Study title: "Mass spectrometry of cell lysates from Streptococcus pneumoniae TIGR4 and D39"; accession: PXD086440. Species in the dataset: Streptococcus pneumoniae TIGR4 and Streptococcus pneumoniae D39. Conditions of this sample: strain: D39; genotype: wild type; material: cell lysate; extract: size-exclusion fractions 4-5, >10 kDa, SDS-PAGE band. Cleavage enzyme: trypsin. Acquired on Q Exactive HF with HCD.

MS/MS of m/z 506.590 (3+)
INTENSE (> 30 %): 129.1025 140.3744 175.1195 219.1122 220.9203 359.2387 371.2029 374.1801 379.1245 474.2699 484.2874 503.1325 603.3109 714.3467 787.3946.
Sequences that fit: {"VRDLTSDQEDAIR": "99%"}
Modifications: none | Molecular formula: C61H104N20O25 | Calculated monoisotopic mass: 1516.7481 Da | Explained intensity: 68% | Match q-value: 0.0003 | Neutral mass: 1516.748 Da
Peak assignments:
y1+: 175.1195
y3+: 359.2387
b3+: 371.2029
y4+: 474.2699
b4+: 484.2874
y5+: 603.3109
y6-NH3+: 714.3467
b7+: 787.3946